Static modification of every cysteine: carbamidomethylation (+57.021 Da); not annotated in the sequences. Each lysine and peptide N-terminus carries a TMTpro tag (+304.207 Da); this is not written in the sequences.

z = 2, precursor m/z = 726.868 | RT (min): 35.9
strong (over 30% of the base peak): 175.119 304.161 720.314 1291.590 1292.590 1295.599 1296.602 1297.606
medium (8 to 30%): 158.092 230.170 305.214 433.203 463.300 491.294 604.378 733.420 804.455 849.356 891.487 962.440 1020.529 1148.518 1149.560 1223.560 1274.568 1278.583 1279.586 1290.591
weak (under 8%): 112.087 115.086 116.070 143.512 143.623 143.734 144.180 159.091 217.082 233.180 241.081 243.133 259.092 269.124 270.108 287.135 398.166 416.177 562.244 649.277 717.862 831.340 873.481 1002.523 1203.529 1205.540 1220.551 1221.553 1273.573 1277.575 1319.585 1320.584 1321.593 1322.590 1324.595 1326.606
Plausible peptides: {"WLEASEEER": "99%"}
Mods: only the fixed ones
Calculated monoisotopic mass: 1451.7217 Da
Cleavages seen: 8 of 8
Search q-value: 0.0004
Species: Homo sapiens
Fragment ions: 175.119 (y1 +R) | 304.161 (y2 +E) | 433.203 (y3 +E) | 562.244 (y4 +E) | 649.277 (y5 +S) | 720.314 (y6 +A) | 849.356 (y7 +E) | 962.440 (y8 +L) | 491.294 (b1 +W) | 604.378 (b2 +L) | 733.420 (b3 +E) | 804.455 (b4 +A) | 891.487 (b5 +S) | 1020.529 (b6 +E) | 158.092 (y1-NH3) | 287.135 (y2-NH3) | 416.177 (y3-NH3) | 831.340 (y7-H2O) | 873.481 (b5-H2O) | 1002.523 (b6-H2O) | 463.300 (a1) | 717.862 (precursor-H2O++) | 112.087 (imm. R-NH3) | 159.091 (imm. W) | 305.214 (whole tag)

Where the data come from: Species sampled: Homo sapiens. Sample details: material: cells. Enzyme used for proteolysis: trypsin. The method of fragmentation was HCD.